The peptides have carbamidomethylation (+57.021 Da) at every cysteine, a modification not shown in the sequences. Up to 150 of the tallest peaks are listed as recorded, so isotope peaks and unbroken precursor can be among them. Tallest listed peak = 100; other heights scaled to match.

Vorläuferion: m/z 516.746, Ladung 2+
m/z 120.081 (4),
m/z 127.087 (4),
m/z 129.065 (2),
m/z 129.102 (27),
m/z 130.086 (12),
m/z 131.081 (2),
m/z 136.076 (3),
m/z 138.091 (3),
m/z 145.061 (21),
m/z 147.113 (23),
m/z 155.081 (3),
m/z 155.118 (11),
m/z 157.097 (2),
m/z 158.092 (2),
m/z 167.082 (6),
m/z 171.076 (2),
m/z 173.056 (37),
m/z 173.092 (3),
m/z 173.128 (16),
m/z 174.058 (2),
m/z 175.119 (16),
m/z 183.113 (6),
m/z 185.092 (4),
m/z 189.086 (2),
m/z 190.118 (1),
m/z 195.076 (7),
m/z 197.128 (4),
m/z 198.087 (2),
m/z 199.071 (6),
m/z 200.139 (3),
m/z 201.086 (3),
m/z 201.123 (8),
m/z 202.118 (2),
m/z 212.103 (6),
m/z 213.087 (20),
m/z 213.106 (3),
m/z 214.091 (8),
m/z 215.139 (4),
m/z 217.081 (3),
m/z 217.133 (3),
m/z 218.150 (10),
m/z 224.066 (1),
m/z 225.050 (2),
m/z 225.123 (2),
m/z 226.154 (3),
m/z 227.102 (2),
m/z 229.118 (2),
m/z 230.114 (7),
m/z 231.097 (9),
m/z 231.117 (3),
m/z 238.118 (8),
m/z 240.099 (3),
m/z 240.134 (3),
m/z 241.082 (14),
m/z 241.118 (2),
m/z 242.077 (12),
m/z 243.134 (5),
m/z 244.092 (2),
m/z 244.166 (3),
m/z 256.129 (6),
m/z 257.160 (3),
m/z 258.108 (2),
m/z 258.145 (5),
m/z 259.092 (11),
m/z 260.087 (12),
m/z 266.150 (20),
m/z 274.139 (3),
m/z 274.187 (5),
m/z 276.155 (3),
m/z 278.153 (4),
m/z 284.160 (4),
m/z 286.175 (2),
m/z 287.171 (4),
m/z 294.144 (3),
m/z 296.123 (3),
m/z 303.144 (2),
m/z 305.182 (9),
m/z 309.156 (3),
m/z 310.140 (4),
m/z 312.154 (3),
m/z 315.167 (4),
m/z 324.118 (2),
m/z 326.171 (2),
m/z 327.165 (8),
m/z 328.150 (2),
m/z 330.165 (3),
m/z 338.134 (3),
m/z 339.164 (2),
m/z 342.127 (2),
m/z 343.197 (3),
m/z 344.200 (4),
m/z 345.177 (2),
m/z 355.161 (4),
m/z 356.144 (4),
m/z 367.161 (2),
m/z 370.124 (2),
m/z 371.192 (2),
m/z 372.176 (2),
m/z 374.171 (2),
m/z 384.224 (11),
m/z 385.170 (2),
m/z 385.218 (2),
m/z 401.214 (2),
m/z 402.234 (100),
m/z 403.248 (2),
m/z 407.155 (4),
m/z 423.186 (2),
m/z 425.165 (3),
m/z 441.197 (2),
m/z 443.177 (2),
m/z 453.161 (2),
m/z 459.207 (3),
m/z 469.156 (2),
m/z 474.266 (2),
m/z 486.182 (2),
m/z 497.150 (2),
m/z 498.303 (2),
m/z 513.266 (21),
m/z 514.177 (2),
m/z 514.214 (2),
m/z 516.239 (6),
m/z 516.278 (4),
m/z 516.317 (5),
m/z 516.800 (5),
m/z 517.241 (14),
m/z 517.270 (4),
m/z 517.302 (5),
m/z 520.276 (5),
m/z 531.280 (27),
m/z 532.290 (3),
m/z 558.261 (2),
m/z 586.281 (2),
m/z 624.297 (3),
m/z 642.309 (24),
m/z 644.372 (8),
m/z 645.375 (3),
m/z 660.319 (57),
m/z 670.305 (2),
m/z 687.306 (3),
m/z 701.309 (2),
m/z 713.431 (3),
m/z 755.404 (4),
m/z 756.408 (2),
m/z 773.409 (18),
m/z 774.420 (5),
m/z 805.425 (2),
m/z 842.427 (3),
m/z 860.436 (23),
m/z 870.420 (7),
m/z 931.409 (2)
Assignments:
m/z 147.113: y_1
m/z 218.150: y_2
m/z 305.182: y_3
m/z 402.234: y_4
m/z 531.280: y_5
m/z 660.319: y_6
m/z 773.409: y_7
m/z 860.436: y_8
m/z 173.056: b_1
m/z 260.087: b_2
m/z 129.102: y_1-H2O
m/z 130.086: y_1-NH3
m/z 200.139: y_2-H2O
m/z 201.123: y_2-NH3
m/z 287.171: y_3-H2O
m/z 384.224: y_4-H2O
m/z 513.266: y_5-H2O
m/z 642.309: y_6-H2O
m/z 842.427: y_8-H2O
m/z 242.077: b_2-H2O
m/z 355.161: b_3-H2O
m/z 145.061: a_1
m/z 345.177: a_3
m/z 157.097: int. PS-CO
m/z 167.082: int. PS-H2O
m/z 185.092: int. PS
m/z 215.139: int. IE-CO
m/z 225.123: int. IE-H2O
m/z 227.102: int. EP
m/z 231.097: int. EE-CO
m/z 238.118: int. PSA-H2O
m/z 241.082: int. EE-H2O
m/z 243.134: int. IE
m/z 256.129: int. PSA
m/z 259.092: int. EE
m/z 312.154: int. SIE-H2O
m/z 330.165: int. SIE
m/z 338.134: int. EEP-H2O
m/z 356.144: int. EEP
m/z 372.176: int. IEE
m/z 385.170: int. EPSA
m/z 443.177: int. EEPS
m/z 459.207: int. SIEE
m/z 174.058: b_1 isotope
Leading candidate: [+43.0058]-ESIEEPSAK - very strong, 99%
Modified residues: carbamylation on the N-terminus; Elemental formula: C42H69N11O19; Monoisotopic mass: 1031.4771 Da; Observed mass: 1031.477 Da; Stretches of unproven order: none

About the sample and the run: Sample organism: Homo sapiens. Sample details: clinical group: histologically normal; time: adult; material: CD4+ T cells; extract: basic reversed-phase peptide fractionation; method: basic reversed-phase fractionation, LTQ Orbitrap Elite; fraction: 13. Protease used: trypsin. MS2 fragmentation method: HCD.